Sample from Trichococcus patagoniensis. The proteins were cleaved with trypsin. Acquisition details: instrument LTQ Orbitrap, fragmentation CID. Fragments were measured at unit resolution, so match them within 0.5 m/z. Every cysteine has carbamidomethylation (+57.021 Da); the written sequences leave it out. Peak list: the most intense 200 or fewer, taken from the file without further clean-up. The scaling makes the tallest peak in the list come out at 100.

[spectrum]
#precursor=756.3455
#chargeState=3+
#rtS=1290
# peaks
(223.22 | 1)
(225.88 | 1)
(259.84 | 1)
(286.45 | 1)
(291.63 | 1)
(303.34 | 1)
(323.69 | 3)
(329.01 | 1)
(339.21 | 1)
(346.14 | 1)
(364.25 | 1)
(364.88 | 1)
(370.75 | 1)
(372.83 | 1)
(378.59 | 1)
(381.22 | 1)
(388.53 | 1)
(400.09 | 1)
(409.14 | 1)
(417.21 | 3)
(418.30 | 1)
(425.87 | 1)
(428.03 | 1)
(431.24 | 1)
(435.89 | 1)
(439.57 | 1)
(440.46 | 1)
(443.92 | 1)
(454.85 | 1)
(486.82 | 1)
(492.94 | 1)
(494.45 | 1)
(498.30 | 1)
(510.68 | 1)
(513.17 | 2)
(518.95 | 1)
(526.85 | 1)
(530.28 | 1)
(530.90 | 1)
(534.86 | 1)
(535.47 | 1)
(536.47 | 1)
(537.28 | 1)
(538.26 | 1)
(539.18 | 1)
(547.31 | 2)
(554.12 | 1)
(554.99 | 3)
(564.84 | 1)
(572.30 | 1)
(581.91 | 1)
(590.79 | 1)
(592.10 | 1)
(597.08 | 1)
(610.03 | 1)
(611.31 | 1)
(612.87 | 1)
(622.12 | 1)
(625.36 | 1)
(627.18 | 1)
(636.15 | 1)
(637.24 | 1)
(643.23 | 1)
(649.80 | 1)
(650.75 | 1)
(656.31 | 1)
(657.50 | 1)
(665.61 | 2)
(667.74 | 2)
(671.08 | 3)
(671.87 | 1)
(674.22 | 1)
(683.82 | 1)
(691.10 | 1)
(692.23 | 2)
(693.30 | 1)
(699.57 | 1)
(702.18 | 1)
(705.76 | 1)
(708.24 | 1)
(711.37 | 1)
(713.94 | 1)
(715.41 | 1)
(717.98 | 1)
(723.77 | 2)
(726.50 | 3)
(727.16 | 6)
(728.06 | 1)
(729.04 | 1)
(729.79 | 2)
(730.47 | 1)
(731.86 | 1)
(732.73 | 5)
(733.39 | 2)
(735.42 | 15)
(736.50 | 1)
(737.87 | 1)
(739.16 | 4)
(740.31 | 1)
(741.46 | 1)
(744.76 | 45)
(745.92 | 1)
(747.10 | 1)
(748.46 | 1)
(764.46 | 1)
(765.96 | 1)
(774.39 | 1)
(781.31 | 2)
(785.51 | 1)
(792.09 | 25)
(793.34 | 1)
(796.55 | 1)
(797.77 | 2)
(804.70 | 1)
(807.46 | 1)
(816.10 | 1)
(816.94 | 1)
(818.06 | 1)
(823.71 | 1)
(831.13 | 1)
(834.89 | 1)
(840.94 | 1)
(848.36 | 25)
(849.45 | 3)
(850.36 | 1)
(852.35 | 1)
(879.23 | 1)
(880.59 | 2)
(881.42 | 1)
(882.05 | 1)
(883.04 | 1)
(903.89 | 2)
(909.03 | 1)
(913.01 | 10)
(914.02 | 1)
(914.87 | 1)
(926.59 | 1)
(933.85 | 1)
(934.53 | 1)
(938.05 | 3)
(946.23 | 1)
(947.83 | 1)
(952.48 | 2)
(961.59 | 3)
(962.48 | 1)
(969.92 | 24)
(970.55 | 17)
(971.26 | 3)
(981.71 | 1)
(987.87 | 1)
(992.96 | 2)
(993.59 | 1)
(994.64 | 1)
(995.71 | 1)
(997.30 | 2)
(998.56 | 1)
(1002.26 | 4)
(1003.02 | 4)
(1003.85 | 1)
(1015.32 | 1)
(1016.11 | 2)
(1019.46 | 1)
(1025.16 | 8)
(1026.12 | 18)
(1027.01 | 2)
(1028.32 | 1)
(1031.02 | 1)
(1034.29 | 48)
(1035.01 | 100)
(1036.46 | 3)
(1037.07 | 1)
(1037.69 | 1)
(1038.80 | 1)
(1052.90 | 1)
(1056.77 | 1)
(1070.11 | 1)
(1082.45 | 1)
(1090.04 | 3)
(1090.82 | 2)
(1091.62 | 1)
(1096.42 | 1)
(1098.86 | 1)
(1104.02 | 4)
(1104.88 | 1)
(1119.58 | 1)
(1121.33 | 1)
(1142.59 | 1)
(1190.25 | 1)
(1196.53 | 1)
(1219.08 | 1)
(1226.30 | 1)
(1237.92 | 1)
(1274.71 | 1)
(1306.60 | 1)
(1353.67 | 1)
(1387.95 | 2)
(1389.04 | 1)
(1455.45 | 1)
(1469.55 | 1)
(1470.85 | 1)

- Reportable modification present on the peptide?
  Yes - oxidation on M10 and oxidation on M16.

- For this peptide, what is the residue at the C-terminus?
  Lysine (K)

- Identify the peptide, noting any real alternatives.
  1. AQENEIIQAM[+15.9949]EDNDDM[+15.9949]KLK, probability 99%

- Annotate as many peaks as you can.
  y12-H2O 2+ at 726.50, y18 3+ at 732.73, y12 2+ at 735.42, y13 2+ at 792.09, y14 2+ at 848.36, y15-H2O 2+ at 903.89, y15 2+ at 913.01, y16 2+ at 969.92, y17 2+ at 1034.29

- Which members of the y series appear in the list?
  y12, y13, y14, y15, y16, y17 and y18.

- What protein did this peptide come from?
  Homoserine dehydrogenase (C8U37_10196, A0A2T5IR10), residues 403 to 421.